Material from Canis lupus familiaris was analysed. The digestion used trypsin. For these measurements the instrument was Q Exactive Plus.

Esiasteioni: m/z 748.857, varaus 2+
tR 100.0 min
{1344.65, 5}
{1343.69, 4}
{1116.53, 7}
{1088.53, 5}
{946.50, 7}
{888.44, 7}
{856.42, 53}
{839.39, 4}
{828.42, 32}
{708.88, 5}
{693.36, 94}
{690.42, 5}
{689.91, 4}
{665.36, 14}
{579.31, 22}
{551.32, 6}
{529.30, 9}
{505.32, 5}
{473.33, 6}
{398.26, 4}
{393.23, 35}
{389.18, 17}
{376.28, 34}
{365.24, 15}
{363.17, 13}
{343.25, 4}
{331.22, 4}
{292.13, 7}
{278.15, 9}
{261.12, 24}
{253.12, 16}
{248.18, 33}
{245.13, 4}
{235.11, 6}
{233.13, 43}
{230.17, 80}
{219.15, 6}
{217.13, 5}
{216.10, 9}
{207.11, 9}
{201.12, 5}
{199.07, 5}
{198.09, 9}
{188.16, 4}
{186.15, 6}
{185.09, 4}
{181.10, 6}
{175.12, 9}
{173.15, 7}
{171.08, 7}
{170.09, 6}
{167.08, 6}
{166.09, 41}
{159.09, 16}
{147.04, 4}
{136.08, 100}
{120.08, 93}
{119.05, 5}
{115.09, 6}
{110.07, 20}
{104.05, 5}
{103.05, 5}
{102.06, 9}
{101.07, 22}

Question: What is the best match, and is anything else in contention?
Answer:
- [TMT6plex]-YWNYPYQSF | 0.99

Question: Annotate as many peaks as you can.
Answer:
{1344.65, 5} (?)
{1343.69, 4} (?)
{1116.53, 7} (b6)
{1088.53, 5} (?)
{946.50, 7} (?)
{888.44, 7} (?)
{856.42, 53} (b4)
{839.39, 4} (b4-NH3)
{828.42, 32} (a4)
{708.88, 5} (?)
{693.36, 94} (b3)
{690.42, 5} (?)
{689.91, 4} (?)
{665.36, 14} (a3)
{579.31, 22} (b2)
{551.32, 6} (a2)
{529.30, 9} (?)
{505.32, 5} (?)
{473.33, 6} (?)
{398.26, 4} (?)
{393.23, 35} (b1)
{389.18, 17} (internal PYQ)
{376.28, 34} (?)
{365.24, 15} (a1)
{363.17, 13} (y3-H2O)
{343.25, 4} (?)
{331.22, 4} (?)
{292.13, 7} (internal YQ)
{278.15, 9} (?)
{261.12, 24} (internal YP)
{253.12, 16} (y2)
{248.18, 33} (?)
{245.13, 4} (?)
{235.11, 6} (y2-H2O)
{233.13, 43} (internal YP-CO)
{230.17, 80} (whole tag)
{219.15, 6} (?)
{217.13, 5} (?)
{216.10, 9} (internal QS)
{207.11, 9} (?)
{201.12, 5} (?)
{199.07, 5} (?)
{198.09, 9} (internal QS-H2O)
{188.16, 4} (?)
{186.15, 6} (?)
{185.09, 4} (?)
{181.10, 6} (?)
{175.12, 9} (?)
{173.15, 7} (?)
{171.08, 7} (?)
{170.09, 6} (?)
{167.08, 6} (?)
{166.09, 41} (y1)
{159.09, 16} (immonium W)
{147.04, 4} (?)
{136.08, 100} (immonium Y)
{120.08, 93} (immonium F)
{119.05, 5} (?)
{115.09, 6} (?)
{110.07, 20} (?)
{104.05, 5} (?)
{103.05, 5} (?)
{102.06, 9} (?)
{101.07, 22} (immonium Q)

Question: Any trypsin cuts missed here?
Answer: No missed sites.